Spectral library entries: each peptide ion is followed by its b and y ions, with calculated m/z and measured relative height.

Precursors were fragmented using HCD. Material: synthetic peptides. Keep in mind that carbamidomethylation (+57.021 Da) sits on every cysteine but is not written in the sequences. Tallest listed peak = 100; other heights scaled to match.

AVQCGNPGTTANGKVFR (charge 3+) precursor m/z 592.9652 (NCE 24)
171.11	23	b2
175.12	4	y1
299.17	16	b3
322.19	1	y2
396.23	1	y7^2
421.26	2	y3
446.75	3	y8^2
459.20	5	b4
497.28	1	y9^2
516.22	1	b5
525.79	3	y10^2
574.31	74	y11^2
630.27	3	b6
631.34	9	y12^2
659.85	50	y13^2
720.42	3	y6
739.86	100	y14^2
791.45	1	y7
803.89	73	y15^2
853.43	1	y16^2
892.50	2	y8
993.55	1	y9
1147.62	5	y11

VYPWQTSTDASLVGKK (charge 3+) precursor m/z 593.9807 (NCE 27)
147.11	14	y1
263.14	13	b2
275.21	1	y2
332.23	2	y3
351.73	2	y7^2
409.24	2	y8^2
431.30	3	y4
544.38	1	y5
553.81	3	y11^2
617.84	5	y12^2
631.41	4	y6
702.45	3	y7
710.88	10	y13^2
759.40	100	y14^2
775.38	2	b6
817.48	3	y8
840.93	4	y15^2
918.53	3	y9
1005.56	3	y10
1106.61	4	y11
1234.66	4	y12

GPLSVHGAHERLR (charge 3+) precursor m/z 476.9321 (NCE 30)
155.08	29	b2
175.12	5	y1
268.17	4	b3
355.20	3	b4
419.74	13	y7^2
488.27	44	y8^2
537.80	24	y9^2
581.32	100	y10^2
637.86	55	y11^2

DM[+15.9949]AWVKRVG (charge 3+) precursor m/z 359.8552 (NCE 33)
175.11	7	y2
230.16	7	y4^2
263.07	10	b2
279.69	24	y5^2
331.21	76	y3
334.11	5	b3
372.73	62	y6^2
408.25	61	y7^2
459.30	100	y4
481.77	6	y8^2
558.37	87	y5
744.45	11	y6
815.49	2	y7

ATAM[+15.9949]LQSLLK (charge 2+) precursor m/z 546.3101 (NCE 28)
147.11	37	y1
173.09	53	b2
244.13	6	b3
260.20	24	y2
373.28	9	y3
391.16	18	b4
424.75	28	y7^2
460.27	59	y8^2
504.25	7	b5
510.79	38	y9^2
588.37	54	y5
632.31	5	b6
701.46	100	y6
719.34	3	b7
832.42	3	b8
848.49	68	y7
919.53	94	y8
945.51	4	b9
1020.58	5	y9

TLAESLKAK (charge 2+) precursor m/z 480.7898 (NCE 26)
147.11	9	y1
215.14	35	b2
218.15	3	y2
286.18	7	b3
338.21	1	y6^2
346.24	3	y3
373.72	9	y7^2
415.22	1	b4
430.27	9	y8^2
459.33	2	y4
502.25	1	b5
546.36	12	y5
675.40	18	y6
746.44	100	y7
814.47	2	b8
859.52	2	y8

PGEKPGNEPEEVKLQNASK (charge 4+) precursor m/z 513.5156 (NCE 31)
147.11	27	y1
155.08	16	b2
234.14	20	y2
255.14	1	b5^2
283.65	2	b6^2
284.12	17	b3
305.18	8	y3
330.69	11	y6^2
340.67	4	b7^2
394.73	29	y7^2
405.19	51	b8^2
412.22	19	b4
414.89	48	y11^3
419.22	16	y4
444.27	55	y8^2
453.72	13	b9^2
502.26	14	b14^3
508.79	16	y9^2
509.27	74	b5
518.24	29	b10^2
544.95	4	b15^3
547.28	44	y15^3
547.28	44	y5
566.29	6	b6
573.31	13	y10^2
582.76	54	b11^2
589.98	16	y16^3
606.64	5	b17^3
621.84	100	y11^2
632.30	19	b12^2
632.99	6	y17^3
635.65	5	b18^3
652.00	90	y18^3
660.37	65	y6
680.34	7	b7
686.36	7	y12^2
696.34	6	b13^2
743.38	4	y13^2
771.89	6	y14^2
788.46	20	y7
809.38	23	b8
820.42	47	y15^2
873.94	3	b16^2
887.53	5	y8
1016.57	4	y9
1035.47	3	b10
1145.62	2	y10
1164.52	6	b11
1242.67	3	y11

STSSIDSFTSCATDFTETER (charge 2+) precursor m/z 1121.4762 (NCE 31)
175.12	36	y1
189.09	27	b2
405.21	34	y3
635.30	35	y5
782.37	60	y6
897.39	46	y7
998.44	58	y8
1069.48	40	y9
1229.51	35	y10
1316.54	81	y11
1417.59	100	y12
1651.69	32	y14
1766.72	45	y15

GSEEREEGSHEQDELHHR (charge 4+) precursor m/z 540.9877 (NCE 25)
145.06	13	b2
175.12	42	y1
225.12	51	y3^2
281.66	98	y4^2
312.18	45	y2
346.19	65	y5^2
400.86	36	y9^3
448.87	73	y11^3
467.73	10	y7^2
491.89	37	y12^3
532.25	98	y8^2
534.90	28	y13^3
549.73	15	b10^2
562.32	18	y4
586.93	16	y14^3
600.78	24	y9^2
614.25	19	b11^2
617.26	27	b16^3
629.95	44	y15^3
662.94	32	b17^3
672.81	15	y11^2
672.96	90	y16^3
688.29	28	b6
735.79	62	b13^2
800.31	100	b14^2
817.33	24	b7
856.85	18	b15^2
925.38	15	b16^2
961.39	10	b9

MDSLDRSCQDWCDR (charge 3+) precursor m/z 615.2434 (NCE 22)
175.12	3	y1
247.07	30	b2
290.15	1	y2
318.63	1	y4^2
334.11	6	b3
359.66	1	b6^2
376.15	1	y5^2
403.18	1	b7^2
440.17	2	y6^2
447.19	1	b4
450.18	6	y3
483.19	2	b8^2
520.19	2	y7^2
547.22	3	b9^2
562.22	1	b5
563.71	1	y8^2
604.74	6	b10^2
636.26	10	y4
641.76	6	y9^2
697.78	2	b11^2
699.27	25	y10^2
718.32	1	b6
751.28	9	y5
755.81	15	y11^2
799.33	100	y12^2
805.35	1	b7
835.31	1	b13^2
856.84	81	y13^2
879.34	3	y6
965.38	2	b8
1039.37	1	y7
1093.44	1	b9
1208.47	1	b10

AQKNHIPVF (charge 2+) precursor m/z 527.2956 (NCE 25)
166.09	14	y1
200.10	19	b2
265.15	5	y2
290.15	1	b5^2
328.20	1	b3
346.70	6	b6^2
362.21	89	y3
395.22	10	b7^2
427.75	7	y7^2
442.24	2	b4
444.76	68	b8^2
475.29	6	y4
491.78	6	y8^2
579.30	12	b5
612.35	2	y5
692.38	100	b6
726.39	3	y6
789.44	2	b7
854.49	13	y7
888.51	7	b8